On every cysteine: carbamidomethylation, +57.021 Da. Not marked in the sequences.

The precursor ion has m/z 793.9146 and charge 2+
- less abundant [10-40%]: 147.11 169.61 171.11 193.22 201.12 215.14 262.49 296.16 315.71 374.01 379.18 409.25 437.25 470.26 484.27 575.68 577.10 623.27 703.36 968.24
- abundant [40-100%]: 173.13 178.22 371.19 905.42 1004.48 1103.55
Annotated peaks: 147.11 y1 +K, 703.36 y7, 905.42 y9 +SD, 1004.48 y10 +V, 1103.55 y11 +V, 171.11 b2 +LG, 371.19 b4 +AE, 484.27 b5 +I, 201.12 y2-NH3
Hits: {"LGAEIVVSDIDEAGAK": "probable"}
Theoretical neutral mass: 1585.8199 Da
Precursor error: -3.3 ppm
Explained intensity: 52%
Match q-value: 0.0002
Protein match: Short-chain dehydrogenase/reductase SDR (ephD, I7G4S9)
Protein positions: 333-348
Protein's organism: Mycolicibacterium smegmatis
Observed mass: 1585.815 Da
Order not fixed by the main ion series: L1-G2, A3-E4, S8-D9, I10-A15

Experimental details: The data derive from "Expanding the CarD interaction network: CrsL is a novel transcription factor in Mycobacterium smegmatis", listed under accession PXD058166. The sample was obtained from Mycolicibacterium smegmatis. The protein sample was treated with trypsin for digestion. Setup: Orbitrap Fusion Lumos, HCD.